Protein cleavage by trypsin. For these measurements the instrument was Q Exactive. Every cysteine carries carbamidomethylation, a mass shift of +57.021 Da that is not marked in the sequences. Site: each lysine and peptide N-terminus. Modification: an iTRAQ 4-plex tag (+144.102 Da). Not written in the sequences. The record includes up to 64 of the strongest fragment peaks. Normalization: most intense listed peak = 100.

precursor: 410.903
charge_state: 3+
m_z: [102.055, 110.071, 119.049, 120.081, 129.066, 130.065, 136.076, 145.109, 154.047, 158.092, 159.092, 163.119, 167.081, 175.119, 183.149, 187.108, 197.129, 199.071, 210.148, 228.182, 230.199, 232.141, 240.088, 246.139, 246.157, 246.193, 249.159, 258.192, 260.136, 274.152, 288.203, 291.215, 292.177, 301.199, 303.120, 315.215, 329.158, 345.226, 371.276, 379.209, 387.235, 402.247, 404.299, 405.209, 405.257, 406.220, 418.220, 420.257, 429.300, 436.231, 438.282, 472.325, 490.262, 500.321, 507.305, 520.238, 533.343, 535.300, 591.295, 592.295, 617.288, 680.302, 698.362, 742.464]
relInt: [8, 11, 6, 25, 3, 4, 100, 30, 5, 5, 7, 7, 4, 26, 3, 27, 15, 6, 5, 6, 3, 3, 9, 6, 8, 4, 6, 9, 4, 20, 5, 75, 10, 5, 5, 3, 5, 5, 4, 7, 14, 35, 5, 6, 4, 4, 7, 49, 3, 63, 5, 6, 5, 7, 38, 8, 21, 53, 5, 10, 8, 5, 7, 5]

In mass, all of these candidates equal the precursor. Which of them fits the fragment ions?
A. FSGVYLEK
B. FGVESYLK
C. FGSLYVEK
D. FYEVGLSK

Result: A, FSGVYLEK.

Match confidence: 99%
Ion assignments:
| m/z | ion |
|---|---|
| 291.215 | y(1) |
| 420.257 | y(2) |
| 533.343 | y(3) |
| 292.177 | b(1) |
| 379.209 | b(2) |
| 436.231 | b(3) |
| 535.300 | b(4) |
| 698.362 | b(5) |
| 402.247 | y(2)-H2O |
| 418.220 | b(3)-H2O |
| 507.305 | a(4) |
| 102.055 | imm(E) |
| 120.081 | imm(F) |
| 136.076 | imm(Y) |
| 145.109 | whole tag |